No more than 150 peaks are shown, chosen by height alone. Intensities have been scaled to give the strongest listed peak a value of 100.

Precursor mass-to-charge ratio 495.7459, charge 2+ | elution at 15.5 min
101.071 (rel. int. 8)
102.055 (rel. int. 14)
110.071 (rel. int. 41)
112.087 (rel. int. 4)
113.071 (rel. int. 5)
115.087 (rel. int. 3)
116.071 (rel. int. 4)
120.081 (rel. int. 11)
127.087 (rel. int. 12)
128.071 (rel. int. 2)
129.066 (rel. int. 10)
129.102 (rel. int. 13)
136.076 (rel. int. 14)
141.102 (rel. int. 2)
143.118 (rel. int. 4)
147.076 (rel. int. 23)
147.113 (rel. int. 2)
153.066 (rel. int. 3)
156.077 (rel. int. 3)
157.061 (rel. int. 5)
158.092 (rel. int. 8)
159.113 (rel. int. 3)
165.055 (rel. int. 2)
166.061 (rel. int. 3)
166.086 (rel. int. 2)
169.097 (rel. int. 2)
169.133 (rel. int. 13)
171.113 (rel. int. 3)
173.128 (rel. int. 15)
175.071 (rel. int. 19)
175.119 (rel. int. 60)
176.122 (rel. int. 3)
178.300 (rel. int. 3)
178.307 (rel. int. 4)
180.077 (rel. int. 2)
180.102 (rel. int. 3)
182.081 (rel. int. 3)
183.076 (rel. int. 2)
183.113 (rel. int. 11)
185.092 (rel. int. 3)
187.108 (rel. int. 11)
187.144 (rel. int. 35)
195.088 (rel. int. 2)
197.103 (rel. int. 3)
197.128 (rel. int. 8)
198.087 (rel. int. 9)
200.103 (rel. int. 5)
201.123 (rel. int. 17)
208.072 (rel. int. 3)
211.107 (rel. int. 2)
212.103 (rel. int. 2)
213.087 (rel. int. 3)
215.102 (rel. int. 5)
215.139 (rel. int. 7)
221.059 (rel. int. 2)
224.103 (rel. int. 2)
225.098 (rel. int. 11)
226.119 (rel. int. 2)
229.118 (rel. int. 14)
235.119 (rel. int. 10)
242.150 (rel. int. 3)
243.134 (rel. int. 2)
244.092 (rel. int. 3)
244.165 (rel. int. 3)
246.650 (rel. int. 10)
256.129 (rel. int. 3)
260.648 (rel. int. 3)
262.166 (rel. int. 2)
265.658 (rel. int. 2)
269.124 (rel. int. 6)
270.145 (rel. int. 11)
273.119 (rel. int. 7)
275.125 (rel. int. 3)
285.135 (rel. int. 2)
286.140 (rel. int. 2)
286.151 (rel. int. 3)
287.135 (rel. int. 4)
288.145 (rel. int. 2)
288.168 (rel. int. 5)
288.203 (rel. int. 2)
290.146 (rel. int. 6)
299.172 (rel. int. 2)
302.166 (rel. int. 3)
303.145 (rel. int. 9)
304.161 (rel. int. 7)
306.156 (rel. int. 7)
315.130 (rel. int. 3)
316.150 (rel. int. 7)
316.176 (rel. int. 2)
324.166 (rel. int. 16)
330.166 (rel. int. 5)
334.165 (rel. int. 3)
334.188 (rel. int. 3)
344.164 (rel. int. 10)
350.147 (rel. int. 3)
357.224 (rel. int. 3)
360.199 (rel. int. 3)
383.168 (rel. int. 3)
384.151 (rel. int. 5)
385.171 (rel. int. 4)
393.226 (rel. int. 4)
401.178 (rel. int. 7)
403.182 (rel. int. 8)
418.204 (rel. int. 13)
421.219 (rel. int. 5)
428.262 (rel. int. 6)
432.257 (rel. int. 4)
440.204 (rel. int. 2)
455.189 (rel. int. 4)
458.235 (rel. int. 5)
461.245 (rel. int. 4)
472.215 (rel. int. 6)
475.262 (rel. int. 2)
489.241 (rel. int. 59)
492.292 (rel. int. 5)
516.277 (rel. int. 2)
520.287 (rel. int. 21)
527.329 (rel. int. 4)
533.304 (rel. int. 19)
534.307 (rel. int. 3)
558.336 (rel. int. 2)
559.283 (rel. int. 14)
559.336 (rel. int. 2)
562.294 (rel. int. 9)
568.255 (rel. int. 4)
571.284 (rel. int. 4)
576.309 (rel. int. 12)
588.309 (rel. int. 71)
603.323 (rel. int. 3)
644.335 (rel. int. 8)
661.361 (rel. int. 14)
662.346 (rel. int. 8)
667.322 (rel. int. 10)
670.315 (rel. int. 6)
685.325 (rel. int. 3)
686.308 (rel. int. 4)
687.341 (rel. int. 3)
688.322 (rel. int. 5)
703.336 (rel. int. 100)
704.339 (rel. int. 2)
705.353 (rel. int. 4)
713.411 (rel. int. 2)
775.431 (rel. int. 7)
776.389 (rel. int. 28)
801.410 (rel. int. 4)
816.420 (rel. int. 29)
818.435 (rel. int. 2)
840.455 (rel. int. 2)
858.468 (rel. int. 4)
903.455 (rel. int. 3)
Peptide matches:
1. SSLDVAQDR	very strong
Calculated monoisotopic mass: 989.4778 Da | Precursor mass error: -0.5 ppm | Cleavages seen: 8 of 8 | Protein: SMB domain-containing protein (O3P69_007356, A0AAW0V3Y8) | Taxon: Scylla paramamosain
Interpreted peaks: 101.07 -> imm Q, 112.09 -> imm R-NH3, 147.08 -> a2, 157.06 -> b2-H2O, 158.09 -> y1-NH3, 175.07 -> b2, 175.12 -> y1, 176.12 -> y1 iso1, 270.15 -> b3-H2O, 273.12 -> y2-NH3, 286.14 -> int(DVA), 290.15 -> y2, 299.17 -> int(VAQ), 315.13 -> int(AQD), 316.15 -> int(SLD), 385.17 -> b4-H2O, 401.18 -> y3-NH3, 403.18 -> b4, 418.20 -> y3, 472.22 -> y4-NH3, 489.24 -> y4, 571.28 -> y5-NH3, 588.31 -> y5, 685.33 -> y6-H2O, 686.31 -> y6-NH3, 703.34 -> y6, 704.34 -> y6 iso1, 816.42 -> y7, 903.46 -> y8

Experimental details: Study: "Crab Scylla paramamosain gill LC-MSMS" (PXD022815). The sample material stems from Scylla paramamosain. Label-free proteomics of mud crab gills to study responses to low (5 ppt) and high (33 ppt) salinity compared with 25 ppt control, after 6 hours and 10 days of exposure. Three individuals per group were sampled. Digestion: trypsin. Data were collected with HCD fragmentation on Orbitrap Fusion Lumos.